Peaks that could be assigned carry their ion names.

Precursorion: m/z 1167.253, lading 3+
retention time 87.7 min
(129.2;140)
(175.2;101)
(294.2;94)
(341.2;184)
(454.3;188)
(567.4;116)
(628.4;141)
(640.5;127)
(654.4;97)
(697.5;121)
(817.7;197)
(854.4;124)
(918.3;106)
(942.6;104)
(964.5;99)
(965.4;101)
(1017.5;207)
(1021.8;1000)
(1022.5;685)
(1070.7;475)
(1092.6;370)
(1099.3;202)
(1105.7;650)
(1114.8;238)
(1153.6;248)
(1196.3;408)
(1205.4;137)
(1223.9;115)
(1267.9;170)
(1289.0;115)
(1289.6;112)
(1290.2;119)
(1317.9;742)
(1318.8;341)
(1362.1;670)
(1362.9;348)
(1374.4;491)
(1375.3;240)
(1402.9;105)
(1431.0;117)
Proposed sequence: none found
Measured neutral mass: 3498.737 Da

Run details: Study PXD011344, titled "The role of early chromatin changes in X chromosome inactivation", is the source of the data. The sample derives from Mus musculus. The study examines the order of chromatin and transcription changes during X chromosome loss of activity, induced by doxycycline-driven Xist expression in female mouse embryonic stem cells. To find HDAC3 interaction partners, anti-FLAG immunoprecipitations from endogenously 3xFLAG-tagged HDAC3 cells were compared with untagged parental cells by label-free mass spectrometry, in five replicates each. Sample details: strain: TX1072 female embryonic stem cell line or derived clone; material: embryonic stem cell nuclear extract; extract: anti-FLAG immunoprecipitation, on-bead digest. enzyme=trypsin. Data were collected with HCD fragmentation on Orbitrap Fusion. MS2 resolution: low (0.5 m/z tolerance).